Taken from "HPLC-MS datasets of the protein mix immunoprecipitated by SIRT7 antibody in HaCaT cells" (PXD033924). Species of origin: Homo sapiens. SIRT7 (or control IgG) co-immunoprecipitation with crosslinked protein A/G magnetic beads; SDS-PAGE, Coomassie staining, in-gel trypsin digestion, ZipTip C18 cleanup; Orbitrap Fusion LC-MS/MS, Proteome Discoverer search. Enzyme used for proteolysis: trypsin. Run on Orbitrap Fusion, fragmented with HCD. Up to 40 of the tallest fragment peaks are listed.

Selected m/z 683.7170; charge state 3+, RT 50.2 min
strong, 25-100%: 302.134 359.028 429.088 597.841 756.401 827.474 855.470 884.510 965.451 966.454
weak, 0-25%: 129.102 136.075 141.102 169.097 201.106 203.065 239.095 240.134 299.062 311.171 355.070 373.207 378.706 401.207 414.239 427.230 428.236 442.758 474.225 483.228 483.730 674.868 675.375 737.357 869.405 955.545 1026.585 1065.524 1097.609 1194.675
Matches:
* KREEAAAVPAAAPDDLALLK	90%
Modifications: none | Formula: C90H153N25O29 | Intensity explained: 35% | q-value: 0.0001 | Protein: Protein LYRIC (MTDH, Q86UE4) | Location: 88-107 | Measured neutral mass: 2048.129 Da | Order not shown by the fragments: K1-A7, P9-A10, P13-K20
Fragment annotation: 129.102 = y(1)-H2O | 240.134 = int PAA | 311.171 = int PAAA | 378.706 = b(7)++ | 428.236 = b(8)++ | 442.758 = y(8)++ | 597.841 = y(12)++ | 756.401 = b(7) | 827.474 = a(8) | 855.470 = b(8) | 884.510 = y(8) | 955.545 = y(9) | 1026.585 = y(10) | 1194.675 = y(12)